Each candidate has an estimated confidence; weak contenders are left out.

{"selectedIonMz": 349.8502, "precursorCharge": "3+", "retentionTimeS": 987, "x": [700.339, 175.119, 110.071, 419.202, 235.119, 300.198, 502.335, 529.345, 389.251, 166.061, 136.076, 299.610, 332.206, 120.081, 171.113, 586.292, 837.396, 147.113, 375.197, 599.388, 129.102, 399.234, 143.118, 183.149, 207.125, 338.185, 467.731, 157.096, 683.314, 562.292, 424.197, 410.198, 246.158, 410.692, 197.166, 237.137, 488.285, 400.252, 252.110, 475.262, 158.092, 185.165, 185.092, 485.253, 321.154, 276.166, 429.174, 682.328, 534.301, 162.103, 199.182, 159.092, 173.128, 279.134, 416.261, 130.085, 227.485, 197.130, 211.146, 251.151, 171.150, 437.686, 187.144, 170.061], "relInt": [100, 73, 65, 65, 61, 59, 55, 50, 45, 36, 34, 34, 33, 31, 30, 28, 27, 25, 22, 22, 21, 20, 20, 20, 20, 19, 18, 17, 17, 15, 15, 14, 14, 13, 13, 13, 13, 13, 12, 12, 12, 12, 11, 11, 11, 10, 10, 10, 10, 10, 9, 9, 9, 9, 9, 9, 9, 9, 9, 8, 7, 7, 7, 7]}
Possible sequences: {"IPHNTFYR": "confident, 99%"}
Mods: none | Chemical formula: C49H70N14O12 | Share of listed intensity explained: 47% | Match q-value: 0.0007 | Protein's organism: Bos taurus | Observed mass: 1046.529 Da | Order not fixed by the main ion series: none
Identified fragments: [(110.07, "immonium H"), (120.08, "immonium F"), (136.08, "immonium Y"), (158.09, "y1-17"), (175.12, "y1"), (183.15, "a2"), (207.13, "internal PH-28"), (211.15, "b2"), (235.12, "internal PH"), (252.11, "internal HN"), (321.15, "y2-17"), (338.19, "y2"), (410.20, "y6-18^2"), (410.69, "y6-17^2"), (419.20, "y6^2"), (467.73, "y7^2"), (485.25, "y3"), (586.29, "y4"), (682.33, "y5-18"), (683.31, "y5-17"), (700.34, "y5"), (837.40, "y6")]

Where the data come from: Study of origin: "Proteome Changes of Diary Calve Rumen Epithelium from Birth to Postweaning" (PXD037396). The sample is from Bos taurus. Conditions of this sample: strain: Holstein; material: rumen epithelium. Cleavage enzyme: trypsin. Fragmentation was carried out by HCD, with Q Exactive HF as the instrument.